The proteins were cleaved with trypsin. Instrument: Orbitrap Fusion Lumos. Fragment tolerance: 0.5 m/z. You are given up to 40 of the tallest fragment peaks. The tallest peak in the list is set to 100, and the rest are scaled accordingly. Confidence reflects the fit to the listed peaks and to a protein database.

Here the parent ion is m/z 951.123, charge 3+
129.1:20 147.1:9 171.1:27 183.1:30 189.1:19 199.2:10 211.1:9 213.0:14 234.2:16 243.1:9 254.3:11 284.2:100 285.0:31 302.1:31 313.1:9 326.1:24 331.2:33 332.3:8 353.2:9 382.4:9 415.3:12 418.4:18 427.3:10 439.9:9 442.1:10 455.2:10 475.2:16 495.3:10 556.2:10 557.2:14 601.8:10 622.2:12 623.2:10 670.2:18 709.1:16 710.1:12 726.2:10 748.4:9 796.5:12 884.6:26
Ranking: {"TSLLPIDETNPDLEEKMESSFGSPSK": "90%"}
Monoisotopic mass: 2850.3481 Da | Matched intensity: 53% | Bond coverage: 11 of 25 | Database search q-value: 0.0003 | Residues the ladder does not order: T1-S2, P5-N10, P11-E18
Assigned peaks: y1 at 147.1, y2 at 234.2, y3 at 331.2, y4 at 418.4, y5 at 475.2, y6 at 622.2, y8 at 796.5, y16 2+ at 884.6, b2 at 189.1, b3 at 302.1, b4 at 415.3, y1-H2O at 129.1, b2-H2O at 171.1, b3-H2O at 284.2, y3-H2O or b6 2+ at 313.1